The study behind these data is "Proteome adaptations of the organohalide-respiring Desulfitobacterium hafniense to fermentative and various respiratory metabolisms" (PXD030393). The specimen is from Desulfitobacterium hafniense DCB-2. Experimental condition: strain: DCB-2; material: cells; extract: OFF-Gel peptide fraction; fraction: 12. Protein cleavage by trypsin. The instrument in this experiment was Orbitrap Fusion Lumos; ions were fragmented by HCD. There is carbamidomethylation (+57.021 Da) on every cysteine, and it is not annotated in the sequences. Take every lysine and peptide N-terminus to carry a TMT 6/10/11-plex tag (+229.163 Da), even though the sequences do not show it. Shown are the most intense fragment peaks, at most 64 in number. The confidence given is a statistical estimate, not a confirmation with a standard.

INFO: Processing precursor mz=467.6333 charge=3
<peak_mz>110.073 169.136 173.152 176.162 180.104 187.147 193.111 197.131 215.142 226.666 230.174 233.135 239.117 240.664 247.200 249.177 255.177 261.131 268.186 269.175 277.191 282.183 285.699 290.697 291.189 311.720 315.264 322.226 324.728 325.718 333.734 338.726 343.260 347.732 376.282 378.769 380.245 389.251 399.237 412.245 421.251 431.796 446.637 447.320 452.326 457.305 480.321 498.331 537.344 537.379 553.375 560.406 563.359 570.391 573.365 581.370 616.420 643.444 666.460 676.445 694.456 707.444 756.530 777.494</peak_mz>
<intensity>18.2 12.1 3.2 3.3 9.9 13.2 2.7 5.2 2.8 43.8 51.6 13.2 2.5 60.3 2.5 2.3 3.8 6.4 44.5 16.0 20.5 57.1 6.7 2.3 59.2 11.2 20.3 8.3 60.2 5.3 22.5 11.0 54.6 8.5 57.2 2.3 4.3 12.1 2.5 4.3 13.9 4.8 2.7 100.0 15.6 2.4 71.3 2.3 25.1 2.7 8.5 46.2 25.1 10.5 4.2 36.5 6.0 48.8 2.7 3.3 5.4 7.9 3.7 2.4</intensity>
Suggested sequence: LHTIM[Oxidation]LAK
Certainty: 0.99
Formula: C58[13C]8H115N13[15N]2O15S; Monoisotopic mass: 1399.8627 Da; Backbone bonds with an ion: 7 of 7; Source protein: YicC family protein (Dhaf_3896, B8FSC4); Observed mass: 1399.878 Da; Residues the ladder does not order: none
Fragment annotation: y_2 = 447.32, b_2 = 480.32, b_2^2 = 240.66, b_3^2 = 291.19, y_1 = 376.28, b_3-H2O^2 = 282.18, b_1 = 343.26, intact tag = 230.17, y_4-CH4SO = 643.44, y_3 = 560.41, b_3 = 581.37, b_3-H2O = 563.36, a_1 = 315.26, imm. H = 110.07, a_2 = 452.33, b_5^2 = 421.25, internal TI-CO = 187.15, internal IM[Oxidation]-CO = 233.14, b_4-H2O^2 = 338.73, a_3 = 553.38, b_4^2 = 347.73, y_4 = 707.44, internal IM[Oxidation] = 261.13, b_4 = 694.46, internal TI-H2O = 197.13, b_5-H2O^2 = 412.25, y_5-CH4SO = 756.53, b_4-H2O = 676.45, internal TI = 215.14, a_4 = 666.46, internal HT = 239.12, b_5-CH4SO = 777.49